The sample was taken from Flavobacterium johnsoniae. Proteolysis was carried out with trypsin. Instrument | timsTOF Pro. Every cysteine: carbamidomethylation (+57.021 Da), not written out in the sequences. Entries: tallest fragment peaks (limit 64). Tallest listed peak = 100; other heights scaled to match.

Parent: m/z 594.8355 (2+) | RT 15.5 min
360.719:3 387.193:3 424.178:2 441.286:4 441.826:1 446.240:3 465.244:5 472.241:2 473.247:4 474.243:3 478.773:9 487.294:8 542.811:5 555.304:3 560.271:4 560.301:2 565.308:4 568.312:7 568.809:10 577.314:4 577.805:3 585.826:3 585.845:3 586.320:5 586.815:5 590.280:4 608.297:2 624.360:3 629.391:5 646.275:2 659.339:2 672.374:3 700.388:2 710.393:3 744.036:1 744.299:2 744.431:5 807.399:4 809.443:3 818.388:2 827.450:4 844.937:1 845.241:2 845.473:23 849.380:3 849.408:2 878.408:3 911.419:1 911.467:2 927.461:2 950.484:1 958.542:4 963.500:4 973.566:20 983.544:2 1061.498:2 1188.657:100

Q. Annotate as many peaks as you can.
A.
* 629.391 = y6+
* 744.431 = y7+ +D
* 845.473 = y8+ +T
* 973.566 = y9+ +K
* 487.294 = y9++
* 560.271 = b5+
* 659.339 = b6+ +V
* 465.244 = b9++ +AQA
* 441.286 = y4-H2O+
* 827.450 = y8-H2O+
* 478.773 = y9-NH3++
* 542.811 = y10-NH3++
* 911.467 = b9-H2O+
* 585.826 = prec-H2O++
* 586.320 = prec-NH3++
* 1188.657 = prec+

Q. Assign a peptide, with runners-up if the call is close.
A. SQKTDVAQALK (99%)

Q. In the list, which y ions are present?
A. y6, y7, y8 and y9.